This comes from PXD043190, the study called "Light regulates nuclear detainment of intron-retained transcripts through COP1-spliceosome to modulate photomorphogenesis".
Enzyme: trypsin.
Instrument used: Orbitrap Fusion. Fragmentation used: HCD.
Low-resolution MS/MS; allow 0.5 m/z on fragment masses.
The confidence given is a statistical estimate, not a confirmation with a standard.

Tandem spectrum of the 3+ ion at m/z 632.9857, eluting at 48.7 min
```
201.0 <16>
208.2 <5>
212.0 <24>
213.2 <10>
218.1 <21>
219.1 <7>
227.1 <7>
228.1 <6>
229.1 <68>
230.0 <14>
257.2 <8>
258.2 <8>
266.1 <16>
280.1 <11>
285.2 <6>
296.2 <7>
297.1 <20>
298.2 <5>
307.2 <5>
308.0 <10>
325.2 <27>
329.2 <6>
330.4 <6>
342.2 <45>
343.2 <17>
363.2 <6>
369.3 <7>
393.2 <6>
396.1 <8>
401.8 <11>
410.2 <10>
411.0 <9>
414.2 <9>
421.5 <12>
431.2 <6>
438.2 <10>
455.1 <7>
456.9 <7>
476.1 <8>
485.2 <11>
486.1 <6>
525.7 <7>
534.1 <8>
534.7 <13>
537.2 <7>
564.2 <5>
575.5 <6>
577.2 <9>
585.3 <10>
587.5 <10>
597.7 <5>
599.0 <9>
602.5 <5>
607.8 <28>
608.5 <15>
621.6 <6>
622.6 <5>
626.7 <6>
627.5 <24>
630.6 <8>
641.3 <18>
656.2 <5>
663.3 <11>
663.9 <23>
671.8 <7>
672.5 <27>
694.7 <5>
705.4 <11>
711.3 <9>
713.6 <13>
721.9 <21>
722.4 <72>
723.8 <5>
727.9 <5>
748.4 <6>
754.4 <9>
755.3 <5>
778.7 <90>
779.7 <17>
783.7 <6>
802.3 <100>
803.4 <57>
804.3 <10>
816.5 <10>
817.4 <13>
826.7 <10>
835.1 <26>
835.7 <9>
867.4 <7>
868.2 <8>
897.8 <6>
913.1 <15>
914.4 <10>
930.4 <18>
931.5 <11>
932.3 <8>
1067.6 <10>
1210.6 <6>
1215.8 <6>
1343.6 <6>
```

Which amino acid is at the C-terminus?
It is lysine (K).

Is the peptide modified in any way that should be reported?
None to report.

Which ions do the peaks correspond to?
218.1 y_2, 577.2 y_5, 705.4 y_6, 802.3 y_7, 401.8 y_7++, 930.4 y_8, 534.7 y_9++, 607.8 y_10++, 1343.6 y_11, 672.5 y_11++, 721.9 y_12++, 778.7 y_13++, 835.1 y_14++, 229.1 b_2, 342.2 b_3, 455.1 b_4, 711.3 b_12++, 329.2 y_3-H2O, 663.3 y_11-H2O++, 212.0 b_2-NH3, 201.0 a_2 or y_2-NH3, 803.4 y_7 isotope, 931.5 y_8 isotope

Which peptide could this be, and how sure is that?
NNLLVEFHQPQTEEAK (confidence 0.99)

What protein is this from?
NADPH-dependent thioredoxin reductase 3 (NTRC, O22229), residues 394 to 409 (other genes whose proteins hold it: 2).